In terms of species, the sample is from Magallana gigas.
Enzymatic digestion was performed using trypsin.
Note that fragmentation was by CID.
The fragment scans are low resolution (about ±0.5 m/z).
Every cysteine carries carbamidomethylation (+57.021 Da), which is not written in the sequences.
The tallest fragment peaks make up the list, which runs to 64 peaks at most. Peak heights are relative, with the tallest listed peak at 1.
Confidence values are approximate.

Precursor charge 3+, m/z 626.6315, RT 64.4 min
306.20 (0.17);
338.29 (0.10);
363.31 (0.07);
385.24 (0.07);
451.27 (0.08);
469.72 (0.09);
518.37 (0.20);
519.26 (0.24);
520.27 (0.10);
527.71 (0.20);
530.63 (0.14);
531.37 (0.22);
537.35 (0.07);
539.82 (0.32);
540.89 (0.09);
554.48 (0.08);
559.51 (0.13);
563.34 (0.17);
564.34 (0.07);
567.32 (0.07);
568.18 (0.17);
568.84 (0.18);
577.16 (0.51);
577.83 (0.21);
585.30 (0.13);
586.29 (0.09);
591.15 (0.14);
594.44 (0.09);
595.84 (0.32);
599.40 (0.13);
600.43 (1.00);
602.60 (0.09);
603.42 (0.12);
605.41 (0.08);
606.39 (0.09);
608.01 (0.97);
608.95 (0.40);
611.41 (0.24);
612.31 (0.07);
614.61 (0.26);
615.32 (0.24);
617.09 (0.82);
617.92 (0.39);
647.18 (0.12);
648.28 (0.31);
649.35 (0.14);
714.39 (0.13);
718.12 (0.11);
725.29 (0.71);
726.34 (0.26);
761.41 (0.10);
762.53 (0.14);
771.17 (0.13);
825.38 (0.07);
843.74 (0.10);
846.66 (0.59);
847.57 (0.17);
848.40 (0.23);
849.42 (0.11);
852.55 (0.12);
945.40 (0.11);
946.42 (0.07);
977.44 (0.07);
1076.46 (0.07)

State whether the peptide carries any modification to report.
Negative.

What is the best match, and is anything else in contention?
1) SVVHTDSVDNVNCLYR 0.99

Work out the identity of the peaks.
y4^2 (306.20); y2 (338.29); y5^2 (363.31); y3 (451.27); y7^2 (469.72); b10^2 or y8^2 (527.71); y9^2 or b11^2 (577.16); b13^2 (714.39); y5 (725.29); b14^2 (771.17); b8 (825.38); y14^2 (846.66); b15^2 (852.55)

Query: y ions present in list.
y2, y3, y4, y5, y7 and y14.

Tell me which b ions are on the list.
b8, b13, b14 and b15.

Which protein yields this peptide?
tRNA wybutosine-synthesizing protein 5 (A0A8W8J2H4), residues 172 to 187 (other genes whose proteins hold it: 1).